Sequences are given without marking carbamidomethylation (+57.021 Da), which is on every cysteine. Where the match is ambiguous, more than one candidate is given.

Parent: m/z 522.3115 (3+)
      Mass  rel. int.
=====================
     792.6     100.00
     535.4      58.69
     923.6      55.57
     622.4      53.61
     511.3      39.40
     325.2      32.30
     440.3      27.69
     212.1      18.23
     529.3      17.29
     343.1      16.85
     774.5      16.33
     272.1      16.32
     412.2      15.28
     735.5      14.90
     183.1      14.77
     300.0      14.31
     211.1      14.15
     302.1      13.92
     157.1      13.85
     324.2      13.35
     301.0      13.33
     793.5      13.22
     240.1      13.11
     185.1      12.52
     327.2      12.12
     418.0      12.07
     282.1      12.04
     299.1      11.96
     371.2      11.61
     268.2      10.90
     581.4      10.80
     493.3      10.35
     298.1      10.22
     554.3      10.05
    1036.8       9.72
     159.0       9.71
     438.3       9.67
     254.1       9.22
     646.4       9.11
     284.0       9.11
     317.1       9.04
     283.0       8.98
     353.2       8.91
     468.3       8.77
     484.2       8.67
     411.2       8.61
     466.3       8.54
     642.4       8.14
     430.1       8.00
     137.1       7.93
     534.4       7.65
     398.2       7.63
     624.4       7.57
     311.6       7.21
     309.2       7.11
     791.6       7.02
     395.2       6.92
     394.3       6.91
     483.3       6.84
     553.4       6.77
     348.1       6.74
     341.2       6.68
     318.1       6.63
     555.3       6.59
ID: SALASVIMGLSPILGK(+8.01)
Confidence: 0.99
PTMs: a heavy SILAC label on K16
Chemical formula: C64[13C]6H125N15[15N]2O20S
Calculated monoisotopic mass: 1563.9149 Da
Mass error: -1.5 ppm
Organism: Homo sapiens
Observed mass: 1563.913 Da
Order not shown by the fragments: S1-A2, G15-K16
Explained peaks: 792.6 y8, 535.4 y5, 923.6 y9, 622.4 y6, 511.3 b6-H2O, 325.2 y3, 212.1 y2, 529.3 b6, 343.1 b4, 774.5 y8-H2O, 272.1 b3, 412.2 b5-H2O, 735.5 y7, 793.5 y8 M+1, 268.2 y5 2+, 1036.8 y10, 159.0 b2, 438.3 y4, 642.4 b7, 430.1 b5, 137.1 y1-H2O, 624.4 b7-H2O, 311.6 y6 2+

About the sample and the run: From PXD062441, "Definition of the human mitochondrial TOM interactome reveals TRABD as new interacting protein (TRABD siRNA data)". This sample is of Homo sapiens origin. The sample: strain: HEK293 Flp-In T-REx; material: whole cell lysate; medium: SILAC DMEM high glucose with 10% dialyzed FBS; time: 72 h after siRNA transfection; silac mix: TRABD siRNA versus non-targeting siRNA. The proteins were cleaved with trypsin. Which instrument and fragmentation? Orbitrap Ascend and HCD. Expect fragment mass errors of up to 0.5 m/z.